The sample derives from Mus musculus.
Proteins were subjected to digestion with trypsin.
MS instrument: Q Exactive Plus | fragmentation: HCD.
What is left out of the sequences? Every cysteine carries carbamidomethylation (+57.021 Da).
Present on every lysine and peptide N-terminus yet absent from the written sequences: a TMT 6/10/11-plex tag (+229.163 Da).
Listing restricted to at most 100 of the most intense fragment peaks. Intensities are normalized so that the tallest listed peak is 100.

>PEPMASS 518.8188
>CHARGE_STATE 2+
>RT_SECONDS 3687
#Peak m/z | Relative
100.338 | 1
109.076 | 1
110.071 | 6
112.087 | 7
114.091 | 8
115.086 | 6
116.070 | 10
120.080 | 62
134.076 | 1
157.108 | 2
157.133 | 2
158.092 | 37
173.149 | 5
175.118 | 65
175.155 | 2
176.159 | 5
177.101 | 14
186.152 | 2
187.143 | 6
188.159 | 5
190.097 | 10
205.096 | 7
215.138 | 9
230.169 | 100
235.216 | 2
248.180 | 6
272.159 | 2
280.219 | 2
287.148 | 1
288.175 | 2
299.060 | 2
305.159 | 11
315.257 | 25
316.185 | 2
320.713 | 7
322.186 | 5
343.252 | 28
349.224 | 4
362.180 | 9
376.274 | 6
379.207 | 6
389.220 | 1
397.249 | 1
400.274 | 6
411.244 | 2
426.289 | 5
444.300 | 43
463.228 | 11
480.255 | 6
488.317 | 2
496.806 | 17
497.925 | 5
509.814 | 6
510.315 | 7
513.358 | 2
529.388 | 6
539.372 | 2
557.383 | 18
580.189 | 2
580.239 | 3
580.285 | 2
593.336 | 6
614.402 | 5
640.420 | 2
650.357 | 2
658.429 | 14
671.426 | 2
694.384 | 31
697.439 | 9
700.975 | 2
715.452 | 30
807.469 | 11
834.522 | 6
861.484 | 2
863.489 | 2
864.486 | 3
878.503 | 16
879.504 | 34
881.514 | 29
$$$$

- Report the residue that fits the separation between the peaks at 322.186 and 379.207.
  That is a gap of 57.021, so it matches glycine (G) (residue mass 57.021).

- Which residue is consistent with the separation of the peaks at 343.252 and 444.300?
  The spacing comes out at 101.048. That corresponds to threonine (T), residue mass 101.048.

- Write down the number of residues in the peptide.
  A total of 7 residues.

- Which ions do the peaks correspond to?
  y1 = 175.118; y2 = 322.186; y3 = 379.207; y4 = 480.255; y5 = 593.336; y6 = 694.384; b1 = 343.252; b2 = 444.300; b3 = 557.383; b4 = 658.429; b5 = 715.452; y1-H2O = 157.108; y1-NH3 = 158.092; y2-NH3 = 305.159; y3-NH3 = 362.180; y4-NH3 = 463.228; b2-H2O = 426.289; b3-H2O = 539.372; b4-H2O = 640.420; b5-H2O = 697.439; a1 = 315.257; a3 = 529.388; p-H2O++ = 509.814; int. GF-CO = 177.101; int. TI-CO = 187.143; int. GF = 205.096; int. TI = 215.138; int. ITG = 272.159; int. TIT = 316.185; imm(R-NH3) = 112.087; imm(F) = 120.080; whole tag = 230.169

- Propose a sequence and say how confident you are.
  1. ITITGFR	99%